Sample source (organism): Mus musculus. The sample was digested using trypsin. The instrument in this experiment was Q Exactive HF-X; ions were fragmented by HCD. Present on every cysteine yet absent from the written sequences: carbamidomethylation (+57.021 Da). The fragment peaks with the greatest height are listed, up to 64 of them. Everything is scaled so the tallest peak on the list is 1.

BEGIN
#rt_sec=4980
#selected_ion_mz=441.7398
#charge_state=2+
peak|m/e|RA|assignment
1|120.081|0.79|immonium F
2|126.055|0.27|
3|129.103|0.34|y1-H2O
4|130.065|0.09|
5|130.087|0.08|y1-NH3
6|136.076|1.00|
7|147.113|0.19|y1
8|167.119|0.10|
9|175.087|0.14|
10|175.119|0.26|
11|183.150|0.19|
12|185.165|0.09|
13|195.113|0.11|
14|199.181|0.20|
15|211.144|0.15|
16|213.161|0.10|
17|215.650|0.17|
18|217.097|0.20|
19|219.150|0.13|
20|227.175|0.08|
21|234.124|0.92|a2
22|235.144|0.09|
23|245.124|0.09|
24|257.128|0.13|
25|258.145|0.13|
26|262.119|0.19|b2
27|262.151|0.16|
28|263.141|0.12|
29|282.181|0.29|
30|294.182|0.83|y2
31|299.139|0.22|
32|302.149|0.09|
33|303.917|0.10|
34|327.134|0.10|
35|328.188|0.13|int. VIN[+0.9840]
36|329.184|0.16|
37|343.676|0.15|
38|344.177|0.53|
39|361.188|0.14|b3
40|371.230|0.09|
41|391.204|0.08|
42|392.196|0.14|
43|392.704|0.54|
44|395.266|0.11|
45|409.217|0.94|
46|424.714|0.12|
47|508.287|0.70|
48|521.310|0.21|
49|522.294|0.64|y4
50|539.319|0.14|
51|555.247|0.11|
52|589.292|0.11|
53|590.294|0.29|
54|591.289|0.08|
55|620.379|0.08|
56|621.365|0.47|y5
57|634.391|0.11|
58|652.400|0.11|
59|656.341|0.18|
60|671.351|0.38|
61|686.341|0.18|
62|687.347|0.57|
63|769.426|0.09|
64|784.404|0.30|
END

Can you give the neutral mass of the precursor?
The neutral mass is 881.465 Da, from (m/z − 1.00728) × 2.

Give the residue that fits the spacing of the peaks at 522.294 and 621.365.
Gap of 99.071 observed, consistent with residue mass 99.068 for valine (V).

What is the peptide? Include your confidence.
NFVIN[+0.9840]FK [high]

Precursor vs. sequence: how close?
Computed m/z 441.7396, giving +0.4 ppm error.